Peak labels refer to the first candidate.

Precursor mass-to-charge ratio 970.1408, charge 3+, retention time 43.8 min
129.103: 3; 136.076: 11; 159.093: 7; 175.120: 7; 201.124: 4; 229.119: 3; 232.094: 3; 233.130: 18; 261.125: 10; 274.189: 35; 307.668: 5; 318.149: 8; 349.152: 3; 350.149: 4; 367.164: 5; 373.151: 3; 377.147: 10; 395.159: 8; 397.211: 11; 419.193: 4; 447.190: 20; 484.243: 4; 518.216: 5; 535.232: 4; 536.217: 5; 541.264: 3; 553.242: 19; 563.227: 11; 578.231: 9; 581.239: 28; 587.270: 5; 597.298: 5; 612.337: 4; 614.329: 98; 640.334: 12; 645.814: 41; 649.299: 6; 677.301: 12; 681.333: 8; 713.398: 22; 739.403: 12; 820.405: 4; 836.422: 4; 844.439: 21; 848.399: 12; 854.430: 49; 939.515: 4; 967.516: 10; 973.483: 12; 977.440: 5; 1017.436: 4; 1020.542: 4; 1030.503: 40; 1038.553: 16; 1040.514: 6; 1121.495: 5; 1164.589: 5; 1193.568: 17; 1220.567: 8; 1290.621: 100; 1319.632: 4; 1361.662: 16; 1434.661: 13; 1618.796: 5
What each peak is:
* 175.120 = y1 +R
* 274.189 = y2 +V
* 614.329 = y5 +PQD
* 307.668 = y5²⁺
* 713.398 = y6 +V
* 844.439 = y7 +M
* 973.483 = y8 +E
* 1030.503 = y9 +G
* 1193.568 = y10 +Y
* 1290.621 = y11 +P
* 645.814 = y11²⁺
* 1361.662 = y12 +A
* 681.333 = y12²⁺
* 1164.589 = y22²⁺
* 232.094 = b3 +SGS
* 395.159 = b4 +Y
* 581.239 = b5 +W
* 848.399 = b8 +PGI
* 977.440 = b9 +E
* 1121.495 = b11 +SG
* 1220.567 = b12 +V
* 1319.632 = b13 +V
* 1434.661 = b14 +D
* 1618.796 = b16 +IA
* 597.298 = y5-NH3
* 377.147 = b4-H2O
* 563.227 = b5-H2O
* 367.164 = a4
* 553.242 = a5
* 820.405 = a8
* 201.124 = internal-DI-CO
* 229.119 = internal-DI
* 233.130 = internal-PY-CO
* 261.125 = internal-PY
* 318.149 = internal-PYG
* 350.149 = internal-YW
* 397.211 = internal-PGIE
* 447.190 = internal-PYGE
* 484.243 = internal-PGIES
* 541.264 = internal-PGIESG
* 578.231 = internal-PYGEM
* 677.301 = internal-PYGEMV
* 136.076 = imm(Y)
* 159.093 = imm(W)
Call: SGSYWPGIESGVVDIAPYGEMVPQDVR
Reliability: 99%
Other contenders: none found
Calculated mass: 2907.3749 Da | Precursor mass error: +8.8 ppm | Share of listed intensity explained: 81% | Backbone bonds with an ion: 19 of 26 | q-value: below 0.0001 | Protein match: Membrane protein, Bmp family (DVU_1067, Q72D62) | Residues: 299-325 | Taxon: Nitratidesulfovibrio vulgaris | Observed mass: 2907.401 Da | Order not fixed by the main ion series: S1-S3, P6-I8, S10-G11, P23-D25

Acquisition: Organisms in this study: Nitratidesulfovibrio vulgaris str. Hildenborough and Methanococcus maripaludis S2. Sample details: material: whole cells; medium: CCMA medium, anaerobic, 37 °C; time: stationary phase. The proteins had been digested by trypsin. MS/MS on Orbitrap Exploris 480, fragmentation by HCD.